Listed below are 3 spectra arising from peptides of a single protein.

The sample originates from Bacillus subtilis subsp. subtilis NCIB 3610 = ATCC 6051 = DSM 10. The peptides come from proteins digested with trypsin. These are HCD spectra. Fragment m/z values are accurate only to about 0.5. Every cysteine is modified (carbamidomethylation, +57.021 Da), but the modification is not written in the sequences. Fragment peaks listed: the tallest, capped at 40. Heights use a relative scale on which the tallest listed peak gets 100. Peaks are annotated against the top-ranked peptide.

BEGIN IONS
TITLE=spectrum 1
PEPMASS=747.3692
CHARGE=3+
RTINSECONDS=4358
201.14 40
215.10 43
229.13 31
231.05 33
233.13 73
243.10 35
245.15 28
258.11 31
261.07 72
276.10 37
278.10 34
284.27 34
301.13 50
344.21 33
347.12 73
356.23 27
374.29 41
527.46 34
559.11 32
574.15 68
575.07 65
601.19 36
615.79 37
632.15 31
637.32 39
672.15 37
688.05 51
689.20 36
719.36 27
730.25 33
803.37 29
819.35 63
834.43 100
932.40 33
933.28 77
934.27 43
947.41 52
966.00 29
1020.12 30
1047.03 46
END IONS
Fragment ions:
* 276.10 = y2 +EK
* 347.12 = y3 +A
* 819.35 = y7
* 947.41 = y8 +Q
* 719.36 = y12++
* 1047.03 = y18++
* 261.07 = b2 +M(ox)L
* 803.37 = b7
* 932.40 = b8 +E
* 243.10 = b2-H2O
* 233.13 = a2
Sequences that fit:
1) M(ox)LSQTLLEMTEQMIEVAEK	very high, 99%

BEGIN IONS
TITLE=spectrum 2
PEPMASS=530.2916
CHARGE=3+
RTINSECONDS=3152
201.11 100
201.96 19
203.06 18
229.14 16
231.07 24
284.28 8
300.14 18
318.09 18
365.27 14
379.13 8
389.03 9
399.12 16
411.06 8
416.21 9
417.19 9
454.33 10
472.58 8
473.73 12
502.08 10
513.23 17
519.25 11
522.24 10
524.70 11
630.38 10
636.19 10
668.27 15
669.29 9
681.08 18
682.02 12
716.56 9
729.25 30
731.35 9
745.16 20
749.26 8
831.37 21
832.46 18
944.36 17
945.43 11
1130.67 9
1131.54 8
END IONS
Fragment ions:
* 284.28 = y5++
* 668.27 = y6 +T
* 831.37 = y7 +Y
* 416.21 = y7++
* 944.36 = y8 +L
* 472.58 = y8++
* 522.24 = y9++ +V
* 1130.67 = y10 +S
* 630.38 = y11++ +E
* 681.08 = y12++ +T
* 300.14 = y3-NH3
* 513.23 = y9-H2O++
* 201.11 = a2
* 229.14 = b2 or y2-NH3
* 454.33 = y4 or y12+++
* 945.43 = y8 M+1
Sequences that fit:
1) DITESVLYTLHAVK	very high, 99%

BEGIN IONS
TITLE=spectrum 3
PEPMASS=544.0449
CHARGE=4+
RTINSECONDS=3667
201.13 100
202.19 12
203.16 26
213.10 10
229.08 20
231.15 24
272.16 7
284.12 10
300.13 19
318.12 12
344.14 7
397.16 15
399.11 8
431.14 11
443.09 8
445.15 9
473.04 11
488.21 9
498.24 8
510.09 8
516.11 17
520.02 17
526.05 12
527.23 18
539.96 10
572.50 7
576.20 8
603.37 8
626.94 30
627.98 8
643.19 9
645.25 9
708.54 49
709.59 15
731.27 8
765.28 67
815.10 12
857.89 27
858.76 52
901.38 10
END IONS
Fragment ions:
* 488.21 = y4
* 603.37 = y5 +D
* 731.27 = y6 +K
* 901.38 = y8 +AV
* 520.02 = y9++ +H
* 576.20 = y10++ +L
* 626.94 = y11++ +T
* 708.54 = y12++ +Y
* 765.28 = y13++ +L
* 857.89 = y15++ +SV
* 572.50 = y15+++
* 229.08 = b2 +DI
* 645.25 = b6
* 201.13 = a2
Sequences that fit:
1) DITESVLYTLHAVKDEIAR	very high, 99%

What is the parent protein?
Uncharacterized protein YppE (yppE, P50833).

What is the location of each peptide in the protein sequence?
MLSQTLLEMTEQMIEVAEK (1-19), DITESVLYTLHAVK (101-114), DITESVLYTLHAVKDEIAR (101-119).

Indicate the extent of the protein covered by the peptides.
The covered part amounts to 38 of 123 residues (31%).